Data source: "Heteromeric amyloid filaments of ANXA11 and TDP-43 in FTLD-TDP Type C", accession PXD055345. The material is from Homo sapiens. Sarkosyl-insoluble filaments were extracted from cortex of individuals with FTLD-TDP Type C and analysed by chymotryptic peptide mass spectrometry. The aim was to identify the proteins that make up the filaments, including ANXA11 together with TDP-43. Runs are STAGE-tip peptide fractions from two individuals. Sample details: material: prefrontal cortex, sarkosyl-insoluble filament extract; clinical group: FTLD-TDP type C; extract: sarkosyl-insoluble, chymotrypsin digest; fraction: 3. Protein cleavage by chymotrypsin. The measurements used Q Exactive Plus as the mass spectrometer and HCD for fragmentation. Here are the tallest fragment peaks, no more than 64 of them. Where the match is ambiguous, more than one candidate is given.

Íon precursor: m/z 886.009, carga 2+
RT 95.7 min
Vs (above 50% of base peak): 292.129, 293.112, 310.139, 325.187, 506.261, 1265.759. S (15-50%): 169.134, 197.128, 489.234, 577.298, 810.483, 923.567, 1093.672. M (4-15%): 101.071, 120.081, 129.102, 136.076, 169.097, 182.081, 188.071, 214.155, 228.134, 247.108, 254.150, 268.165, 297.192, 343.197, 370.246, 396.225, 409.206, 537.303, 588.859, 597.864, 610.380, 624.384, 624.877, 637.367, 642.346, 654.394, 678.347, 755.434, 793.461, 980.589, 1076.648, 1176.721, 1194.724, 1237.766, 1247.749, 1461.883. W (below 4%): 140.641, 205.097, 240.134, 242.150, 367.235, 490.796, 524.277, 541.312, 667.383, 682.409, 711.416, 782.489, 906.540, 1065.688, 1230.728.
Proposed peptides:
1. KQLGNLGVLGITAPVQY, probability 99%
Mods: none
Chemical formula: C81H135N21O23
Theoretical neutral mass: 1770.0040 Da
Intensity explained: 88%
Bond coverage: 13 of 16
Residues the ladder does not order: K1-L3, G4-N5
Labelled peaks: 506.261 = y4, 325.187 = int. PVQ, 292.129 = y2-H2O, 310.139 = y2, 293.112 = y2-NH3, 1265.759 = b13, 197.128 = int. PV, 169.134 = int. PV-CO, 1093.672 = b11, 810.483 = b8, 577.298 = y5, 923.567 = b9, 489.234 = y4-NH3, 980.589 = b10, 1247.749 = b13-H2O, 1461.883 = b15, 1194.724 = b12, 101.071 = imm Q, 214.155 = int. QL-CO, 228.134 = int. NL, 396.225 = int. APVQ, 654.394 = b6, 588.859 = b12-H2O++, 343.197 = int. GITA, 136.076 = imm Y, 182.081 = y1, 793.461 = b8-NH3, 1237.766 = a13, 637.367 = b6-NH3, 409.206 = y3, 268.165 = int. APV, 169.097 = int. AP, 678.347 = y6, 597.864 = b12++, 1076.648 = b11-NH3, 370.246 = b3, 906.540 = b9-NH3, 782.489 = a8, 711.416 = b7, 541.312 = b5, 240.134 = b2-NH3, 490.796 = b10++, 242.150 = int. QL